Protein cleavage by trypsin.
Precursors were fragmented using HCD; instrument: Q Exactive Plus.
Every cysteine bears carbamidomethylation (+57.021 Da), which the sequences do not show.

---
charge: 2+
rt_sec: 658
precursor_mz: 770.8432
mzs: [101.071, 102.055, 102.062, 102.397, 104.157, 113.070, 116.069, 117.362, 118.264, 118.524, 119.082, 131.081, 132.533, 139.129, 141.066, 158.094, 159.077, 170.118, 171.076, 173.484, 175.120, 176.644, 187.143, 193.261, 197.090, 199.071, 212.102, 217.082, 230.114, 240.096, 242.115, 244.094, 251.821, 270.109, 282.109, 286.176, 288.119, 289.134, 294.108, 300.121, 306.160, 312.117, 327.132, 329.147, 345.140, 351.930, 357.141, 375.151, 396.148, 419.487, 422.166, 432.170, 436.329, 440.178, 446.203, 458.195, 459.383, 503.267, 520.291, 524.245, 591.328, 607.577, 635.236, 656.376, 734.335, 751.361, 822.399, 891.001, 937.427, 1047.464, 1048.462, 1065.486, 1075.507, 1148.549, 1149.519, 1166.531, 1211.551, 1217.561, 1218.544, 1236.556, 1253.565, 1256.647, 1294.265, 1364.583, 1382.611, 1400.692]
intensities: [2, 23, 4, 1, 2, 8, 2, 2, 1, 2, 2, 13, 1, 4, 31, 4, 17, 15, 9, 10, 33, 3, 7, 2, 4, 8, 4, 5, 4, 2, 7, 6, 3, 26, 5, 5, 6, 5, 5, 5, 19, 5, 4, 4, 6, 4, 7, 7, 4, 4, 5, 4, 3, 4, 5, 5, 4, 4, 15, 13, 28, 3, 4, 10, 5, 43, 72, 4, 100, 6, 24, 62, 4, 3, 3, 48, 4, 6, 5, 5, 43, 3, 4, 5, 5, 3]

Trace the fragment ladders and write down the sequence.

Precursor neutral mass is 1539.672 Da (m/z 770.8432, charge state 2+).

The y-ion series, read from the C-terminus, with a start of 19.018 (water plus a proton):
y1 175.120: +156.102 = R
y2 306.160: +131.040 = M
y(n) 520.291: +214.131 = a gap that could be L/I + T
y(n) 591.328: +71.037 = A
y(n) 751.361: +160.033 = C(+57.02)
y(n) 822.399: +71.038 = A
y(n) 937.427: +115.028 = D
y(n) 1065.486: +128.059 = Q
y(n) 1166.531: +101.045 = T
y(n) 1253.565: +87.034 = S
y(n) 1382.611: +129.046 = E
Difference between MH+ and the last y ion: 158.07 = a gap that could be A + S, or G + T

b ions, from the N-terminus, starting at a proton (1.007):
b2 159.077: +158.070 = a gap that could be A + S, or G + T
b3 288.119: +129.042 = E
b4 375.151: +87.032 = S

Reading, N- to C-terminus: <gap 158.070>ESTQDACA<gap 214.131>MR (unresolved stretches are given as masses).

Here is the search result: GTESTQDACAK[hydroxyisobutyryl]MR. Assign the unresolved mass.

158.070 = GT (calculated 158.069)
214.131 = K[hydroxyisobutyryl] (calculated 214.132)
Total: 1539.666 Da calculated, 1539.672 Da from the precursor.

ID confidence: high, 90%
Marked peaks: 101.071 Imm-Q | 102.055 Imm-E | 131.081 a2 | 141.066 b2-18 | 158.094 y1-17 | 159.077 b2 | 175.120 y1 | 199.071 ES-18 internal | 212.102 TQ-18 internal | 217.082 ES internal | 230.114 TQ internal | 244.094 QD internal | 270.109 b3-18 | 286.176 AK[hydroxyisobutyryl] internal | 288.119 b3 | 289.134 y2-17 | 306.160 y2 | 327.132 TQD-18 internal | 345.140 TQD internal | 357.141 b4-18 | 375.151 b4 | 432.170 STQD internal | 503.267 y3-17 | 520.291 y3 | 524.245 y8-18^2+ | 591.328 y4 | 734.335 y5-17 | 751.361 y5 | 822.399 y6 | 937.427 y7 | 1047.464 y8-18 | 1048.462 y8-17 | 1065.486 y8 | 1166.531 y9 | 1253.565 y10 | 1382.611 y11